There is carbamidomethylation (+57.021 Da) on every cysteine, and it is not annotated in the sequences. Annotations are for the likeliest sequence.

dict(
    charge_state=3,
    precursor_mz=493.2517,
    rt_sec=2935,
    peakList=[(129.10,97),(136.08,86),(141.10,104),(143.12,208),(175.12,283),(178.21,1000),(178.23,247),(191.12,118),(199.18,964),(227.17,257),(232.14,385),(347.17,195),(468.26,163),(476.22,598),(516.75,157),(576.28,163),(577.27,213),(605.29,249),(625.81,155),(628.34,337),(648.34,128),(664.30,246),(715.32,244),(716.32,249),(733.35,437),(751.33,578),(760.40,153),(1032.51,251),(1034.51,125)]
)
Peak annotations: 751.33 is y6; 628.34 is b5; 175.12 is y1; 664.30 is y5; 577.27 is y4
Candidate: NK[GG]TGLVSSTWDR
Confidence in the match: 99%
Formula: C62H100N20O22
Monoisotopic mass: 1476.7321 Da
Matched intensity: 20%
Backbone bonds with an ion: 5 of 11
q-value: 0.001
From protein: DCC-interacting protein 13-alpha (APPL1, Q9UKG1)
Protein positions: 288-299
Protein's organism: Homo sapiens
Precursor neutral mass: 1476.733 Da
Residues the ladder does not order: N1-L5, T9-D11

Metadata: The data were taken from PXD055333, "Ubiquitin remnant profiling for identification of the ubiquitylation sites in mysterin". The sample originates from Homo sapiens. Sample conditions: strain: HEK293T; material: cells; genotype: mysterin RING finger and RZ finger mutant (H4014N/H4509A) overexpression; extract: K-ε-GG ubiquitin remnant peptide enrichment. Protein digestion was performed with trypsin. Instrument = Orbitrap Fusion Lumos; fragmentation = HCD.